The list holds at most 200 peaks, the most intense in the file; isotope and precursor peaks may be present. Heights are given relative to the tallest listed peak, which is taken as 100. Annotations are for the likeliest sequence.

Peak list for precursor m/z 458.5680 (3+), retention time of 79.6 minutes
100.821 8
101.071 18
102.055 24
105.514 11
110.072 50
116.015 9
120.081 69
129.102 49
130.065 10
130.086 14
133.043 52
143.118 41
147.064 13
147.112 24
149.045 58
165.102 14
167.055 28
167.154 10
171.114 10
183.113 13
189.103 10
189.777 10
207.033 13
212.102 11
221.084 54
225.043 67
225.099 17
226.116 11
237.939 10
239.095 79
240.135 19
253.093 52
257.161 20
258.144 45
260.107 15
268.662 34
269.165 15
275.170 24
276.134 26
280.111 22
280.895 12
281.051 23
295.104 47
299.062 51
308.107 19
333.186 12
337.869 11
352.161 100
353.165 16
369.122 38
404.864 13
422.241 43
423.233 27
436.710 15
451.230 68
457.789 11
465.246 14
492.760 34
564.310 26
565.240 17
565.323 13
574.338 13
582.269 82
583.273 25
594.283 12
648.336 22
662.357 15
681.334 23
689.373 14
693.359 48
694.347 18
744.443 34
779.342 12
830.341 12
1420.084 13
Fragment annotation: 147.112 is y1 | 275.170 is y2 | 422.241 is y3 | 582.269 is y4 | 681.334 is y5 | 352.161 is b3 | 451.230 is b4 | 226.116 is b4++ | 564.310 is b5 | 693.359 is b6 | 129.102 is y1-H2O | 130.086 is y1-NH3 | 257.161 is y2-H2O | 258.144 is y2-NH3 | 565.240 is y4-NH3 | 423.233 is a4 | 465.246 is internal-DHVI | 101.071 is immonium Q | 102.055 is immonium E | 110.072 is immonium H | 120.081 is immonium F | 133.043 is immonium C(cam) | 353.165 is b3 isotope | 583.273 is y4 isotope
Proposed peptide: VDHVIEVC[+57.0215]FQK
Match probability: 0.99
Other contenders: nothing close
Mods: carbamidomethylation on C8 | Chemical formula: C61H96N16O18S | Monoisotopic mass: 1372.6809 Da | Precursor error: +0.9 ppm | Neutral mass: 1372.682 Da | Stretches of unproven order: V1-H3

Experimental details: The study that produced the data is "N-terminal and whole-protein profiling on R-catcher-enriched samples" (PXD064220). The specimen is from Homo sapiens. The enzyme used for digestion was trypsin. Instrument = Q Exactive; fragmentation = HCD.